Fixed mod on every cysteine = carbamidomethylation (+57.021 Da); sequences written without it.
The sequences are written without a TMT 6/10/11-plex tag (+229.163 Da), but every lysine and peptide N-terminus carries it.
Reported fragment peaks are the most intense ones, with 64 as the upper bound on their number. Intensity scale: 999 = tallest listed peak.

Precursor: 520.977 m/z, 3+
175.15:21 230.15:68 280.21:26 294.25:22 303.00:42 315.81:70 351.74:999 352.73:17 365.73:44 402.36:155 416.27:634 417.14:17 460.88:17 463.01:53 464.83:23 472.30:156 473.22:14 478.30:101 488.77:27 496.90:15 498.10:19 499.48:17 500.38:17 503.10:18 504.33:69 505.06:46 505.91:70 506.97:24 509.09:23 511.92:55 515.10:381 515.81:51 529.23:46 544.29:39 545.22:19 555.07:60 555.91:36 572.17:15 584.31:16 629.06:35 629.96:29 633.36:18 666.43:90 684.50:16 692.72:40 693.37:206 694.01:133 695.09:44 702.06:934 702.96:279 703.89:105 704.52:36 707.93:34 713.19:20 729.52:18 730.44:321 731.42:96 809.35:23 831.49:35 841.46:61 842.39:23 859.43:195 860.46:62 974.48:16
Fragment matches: 504.33 (y2), 730.44 (y4), 365.73 (y4++), 859.43 (y5), 974.48 (y6), 294.25 (b1++), 351.74 (b2++), 831.49 (b3), 416.27 (b3++), 464.83 (b4++), 529.23 (b5++), 707.93 (b6++), 472.30 (b6+++), 841.46 (y5-H2O), 515.10 (prec-H2O+++), 731.42 (y4 isotope), 842.39 (y5-H2O isotope), 860.46 (y5 isotope)
Rank 1: KDEPEKQ
Est. probability: 0.99
Elemental formula: C60[13C]12H120N13[15N]3O21
Theoretical neutral mass: 1559.9128 Da
Share of listed intensity explained: 50%
Bonds covered: 6 of 6
Protein match: Iron-sulfur cluster assembly enzyme ISCU (Iscu, F6T7V8)
Organism: Rattus norvegicus
Order not shown by the fragments: none

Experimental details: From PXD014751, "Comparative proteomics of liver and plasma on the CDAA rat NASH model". The material is from Rattus norvegicus. Conditions of this sample: strain: Han Wistar (RjHan:WI); time: 12 weeks on diet; diet: CDAA and CSAA animals mixed in one TMT plex. Proteins were proteolysed with trypsin. Setup: Orbitrap Fusion Lumos, CID. MS2 resolution: low (0.5 m/z tolerance).